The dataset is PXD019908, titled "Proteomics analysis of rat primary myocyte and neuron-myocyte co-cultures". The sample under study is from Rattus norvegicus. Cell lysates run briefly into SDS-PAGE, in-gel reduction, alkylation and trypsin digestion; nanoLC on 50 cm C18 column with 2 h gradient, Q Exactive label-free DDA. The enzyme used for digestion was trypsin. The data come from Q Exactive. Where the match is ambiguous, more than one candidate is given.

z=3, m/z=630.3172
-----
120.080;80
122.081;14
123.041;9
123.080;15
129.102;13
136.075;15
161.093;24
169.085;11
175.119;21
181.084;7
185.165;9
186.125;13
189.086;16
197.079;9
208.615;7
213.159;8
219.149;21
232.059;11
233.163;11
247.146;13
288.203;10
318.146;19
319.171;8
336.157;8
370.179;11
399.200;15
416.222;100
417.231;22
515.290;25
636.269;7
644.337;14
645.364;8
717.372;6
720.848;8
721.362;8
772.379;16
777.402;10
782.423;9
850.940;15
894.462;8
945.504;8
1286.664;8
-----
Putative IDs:
* TSFIQYLLEQEVPGSR + a sodium ion in place of a proton (+21.982 Da) (site open) (probable)
Protein match: EH domain-containing protein 2 (Ehd2, Q4V8H8)
Organism: Rattus norvegicus
Ion assignments:
y(1): 175.119
y(3): 319.171
y(4): 416.222
y(4) 2+: 208.615
y(5): 515.290
y(6): 644.337
y(7): 772.379
y(12) 2+: 720.848
y(13) 2+: 777.402
y(14) 2+: 850.940
y(15) 2+: 894.462
b(2): 189.086
b(3): 336.157
y(4)-NH3: 399.200
b(3)-H2O: 318.146
a(2): 161.093
imm F: 120.080
imm Y: 136.075